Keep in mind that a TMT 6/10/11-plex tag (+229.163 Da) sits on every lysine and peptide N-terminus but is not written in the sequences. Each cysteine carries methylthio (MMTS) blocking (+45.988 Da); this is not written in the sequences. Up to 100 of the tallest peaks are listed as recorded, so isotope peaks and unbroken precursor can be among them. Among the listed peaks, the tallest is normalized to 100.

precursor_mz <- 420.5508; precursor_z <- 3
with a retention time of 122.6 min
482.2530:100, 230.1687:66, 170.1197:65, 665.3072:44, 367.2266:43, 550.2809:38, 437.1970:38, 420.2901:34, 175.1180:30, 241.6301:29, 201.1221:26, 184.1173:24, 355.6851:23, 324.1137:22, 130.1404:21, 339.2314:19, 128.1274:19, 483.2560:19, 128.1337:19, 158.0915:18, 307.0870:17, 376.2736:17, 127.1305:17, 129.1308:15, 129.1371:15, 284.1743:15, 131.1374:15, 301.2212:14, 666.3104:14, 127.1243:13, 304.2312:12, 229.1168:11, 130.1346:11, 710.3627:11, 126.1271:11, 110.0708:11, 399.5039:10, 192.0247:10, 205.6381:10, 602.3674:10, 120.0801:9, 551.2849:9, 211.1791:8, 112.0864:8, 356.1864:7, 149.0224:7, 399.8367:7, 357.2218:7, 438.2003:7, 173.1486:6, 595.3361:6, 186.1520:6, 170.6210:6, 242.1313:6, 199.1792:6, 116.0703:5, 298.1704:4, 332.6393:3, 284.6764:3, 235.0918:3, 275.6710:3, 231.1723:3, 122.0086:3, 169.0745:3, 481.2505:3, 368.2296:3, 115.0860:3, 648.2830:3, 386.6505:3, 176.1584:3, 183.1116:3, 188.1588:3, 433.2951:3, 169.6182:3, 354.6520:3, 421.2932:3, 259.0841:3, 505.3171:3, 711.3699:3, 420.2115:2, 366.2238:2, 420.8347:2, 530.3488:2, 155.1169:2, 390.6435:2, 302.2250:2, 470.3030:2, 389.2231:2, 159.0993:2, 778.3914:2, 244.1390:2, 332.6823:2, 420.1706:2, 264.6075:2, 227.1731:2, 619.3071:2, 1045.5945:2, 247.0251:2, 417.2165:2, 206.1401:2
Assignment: HDLDLICR
Probability correct: 99%
Molecular formula: C50[13C]4H91N14[15N]O15S2 | Calculated monoisotopic mass: 1258.6365 Da | Explained intensity: 70% | Bonds covered: 7 of 7 | Measured neutral mass: 1258.631 Da
Assignments: 482.2530: b2; 230.1687: cleaved tag; 665.3072: y5; 367.2266: b1; 550.2809: y4; 437.1970: y3; 175.1180: y1; 241.6301: b2^2; 201.1221: internal-DL-CO; 184.1173: b1^2; 355.6851: b4^2; 324.1137: y2; 130.1404: reporter; 339.2314: a1; 128.1274: reporter; 483.2560: b2 isotope; 128.1337: reporter; 158.0915: y1-NH3; 307.0870: y2-NH3; 127.1305: reporter; 129.1308: reporter; 129.1371: reporter; 131.1374: reporter; 666.3104: y5 isotope; 127.1243: reporter; 229.1168: internal-DL; 130.1346: reporter; 710.3627: b4; 126.1271: reporter; 110.0708: immonium H; 551.2849: y4 isotope; 112.0864: immonium R-NH3; 356.1864: b4^2 isotope; 438.2003: y3 isotope; 595.3361: b3; 242.1313: b2^2 isotope; 199.1792: internal-LI-CO; 298.1704: b3^2; 231.1723: cleaved tag isotope; 368.2296: b1 isotope; 648.2830: y5-NH3; 711.3699: b4 isotope; 778.3914: y6; 227.1731: internal-LI

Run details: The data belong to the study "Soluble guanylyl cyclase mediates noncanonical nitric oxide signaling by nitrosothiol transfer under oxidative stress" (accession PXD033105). Species in the dataset: Mus musculus and Rattus norvegicus. Protease: trypsin. Acquired on Q Exactive HF.